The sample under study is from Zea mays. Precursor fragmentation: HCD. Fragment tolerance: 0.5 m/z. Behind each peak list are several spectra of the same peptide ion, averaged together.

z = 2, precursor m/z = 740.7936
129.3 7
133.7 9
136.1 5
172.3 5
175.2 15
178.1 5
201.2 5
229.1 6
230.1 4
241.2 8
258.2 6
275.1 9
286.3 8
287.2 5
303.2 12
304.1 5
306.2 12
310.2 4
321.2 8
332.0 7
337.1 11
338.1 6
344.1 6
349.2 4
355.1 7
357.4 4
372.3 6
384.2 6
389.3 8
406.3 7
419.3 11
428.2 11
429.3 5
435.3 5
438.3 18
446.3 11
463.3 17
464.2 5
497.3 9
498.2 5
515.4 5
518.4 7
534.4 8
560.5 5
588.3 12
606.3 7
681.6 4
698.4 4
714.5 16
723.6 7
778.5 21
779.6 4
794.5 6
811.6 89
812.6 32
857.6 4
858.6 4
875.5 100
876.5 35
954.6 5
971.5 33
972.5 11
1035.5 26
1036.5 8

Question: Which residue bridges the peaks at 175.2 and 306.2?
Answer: They sit 131.0 apart, and that matches methionine (M) (residue mass 131.0).

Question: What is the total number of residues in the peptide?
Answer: Residues: 14.

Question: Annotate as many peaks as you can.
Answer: 175.2 -> y1 +R; 306.2 -> y2 +M; 419.3 -> y3 +L; 534.4 -> y4 +D; 778.5 -> y6 +PM(+15.99); 875.5 -> y7 +P; 438.3 -> y7(2+); 1035.5 -> y8 +C(+57.02); 518.4 -> y8(2+); 172.3 -> b3 +GGG; 229.1 -> b4 +G; 286.3 -> b5 +G; 446.3 -> b6 +C(+57.02); 606.3 -> b7 +C(+57.02); 857.6 -> y7-H2O; 428.2 -> b6-H2O; 588.3 -> b7-H2O; 201.2 -> a4; 258.2 -> a5; 779.6 -> y6 13C; 876.5 -> y7 13C; 1036.5 -> y8 13C

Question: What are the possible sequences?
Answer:
#1 GGGGGC(+57.02)C(+57.02)PPM(+15.99)DLMR, probability 90%
#2 GGGGGC(+57.02)C(+57.02)PPMDLM(+15.99)R, probability 10%
These differ only in where the modification sits.

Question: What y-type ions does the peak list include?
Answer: y1, y2, y3, y4, y6, y7 and y8.